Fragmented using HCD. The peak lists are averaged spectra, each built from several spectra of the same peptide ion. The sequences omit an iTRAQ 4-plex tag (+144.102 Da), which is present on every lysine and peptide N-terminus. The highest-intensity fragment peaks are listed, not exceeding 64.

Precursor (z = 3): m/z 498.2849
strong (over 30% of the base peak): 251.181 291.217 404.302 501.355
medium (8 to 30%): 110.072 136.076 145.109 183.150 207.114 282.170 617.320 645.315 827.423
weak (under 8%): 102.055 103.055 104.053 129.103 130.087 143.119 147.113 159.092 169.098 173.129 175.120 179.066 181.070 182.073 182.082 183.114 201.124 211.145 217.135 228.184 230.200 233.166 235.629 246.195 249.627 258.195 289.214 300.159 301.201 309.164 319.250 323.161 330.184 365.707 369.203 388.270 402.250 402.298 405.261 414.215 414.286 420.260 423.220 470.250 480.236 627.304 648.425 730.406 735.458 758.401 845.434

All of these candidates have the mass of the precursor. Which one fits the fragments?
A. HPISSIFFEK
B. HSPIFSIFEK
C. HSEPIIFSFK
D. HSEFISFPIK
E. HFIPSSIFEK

D. Series b and y, matched ions: 3 for A, 4 for B, 4 for C, 14 for D and 3 for E.

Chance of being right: 99%
Peaks accounted for:
102.055 → imm E
110.072 → imm H
145.109 → cleaved tag
173.129 → IS-CO internal
183.114 → IS-H2O internal
183.150 → PI-CO internal
201.124 → IS internal
211.145 → PI internal
249.627 → b3++
251.181 → y3++
282.170 → b1
291.217 → y1
323.161 → b4++
369.203 → b2
404.302 → y2
414.215 → b6-H2O++
423.220 → b6++
470.250 → a3
480.236 → b3-H2O
501.355 → y3
617.320 → a4
627.304 → b4-H2O
645.315 → b4
648.425 → y4
730.406 → a5
735.458 → y5
758.401 → b5
827.423 → b6-H2O
845.434 → b6